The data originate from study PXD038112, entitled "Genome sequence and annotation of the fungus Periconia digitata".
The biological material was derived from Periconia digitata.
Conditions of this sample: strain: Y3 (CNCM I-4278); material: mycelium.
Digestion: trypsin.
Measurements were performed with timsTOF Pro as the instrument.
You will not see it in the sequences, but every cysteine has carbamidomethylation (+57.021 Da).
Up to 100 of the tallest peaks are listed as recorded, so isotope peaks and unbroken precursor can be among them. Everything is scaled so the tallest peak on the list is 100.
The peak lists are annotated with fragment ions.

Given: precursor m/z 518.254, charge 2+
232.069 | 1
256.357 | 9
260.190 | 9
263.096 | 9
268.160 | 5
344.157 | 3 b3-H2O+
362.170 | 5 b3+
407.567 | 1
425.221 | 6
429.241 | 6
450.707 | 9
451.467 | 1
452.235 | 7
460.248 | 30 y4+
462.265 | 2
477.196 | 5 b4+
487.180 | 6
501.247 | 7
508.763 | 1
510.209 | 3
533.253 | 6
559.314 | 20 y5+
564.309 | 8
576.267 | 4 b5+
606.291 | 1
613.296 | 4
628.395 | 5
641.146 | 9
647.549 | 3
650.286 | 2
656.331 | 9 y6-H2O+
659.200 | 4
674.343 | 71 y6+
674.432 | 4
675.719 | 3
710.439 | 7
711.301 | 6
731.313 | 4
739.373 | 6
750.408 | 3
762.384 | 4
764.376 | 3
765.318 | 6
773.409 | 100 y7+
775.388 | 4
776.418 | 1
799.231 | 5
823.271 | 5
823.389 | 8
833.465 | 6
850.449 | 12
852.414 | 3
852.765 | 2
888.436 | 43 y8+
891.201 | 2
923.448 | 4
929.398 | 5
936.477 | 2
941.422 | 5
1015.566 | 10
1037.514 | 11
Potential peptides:
  FDVDVSTPR (confidence 0.99)
PTMs: none | Formula: C45H70N12O16 | Monoisotopic mass: 1034.5033 Da | Measured neutral mass: 1034.493 Da | Order not fixed by the main ion series: S6-R9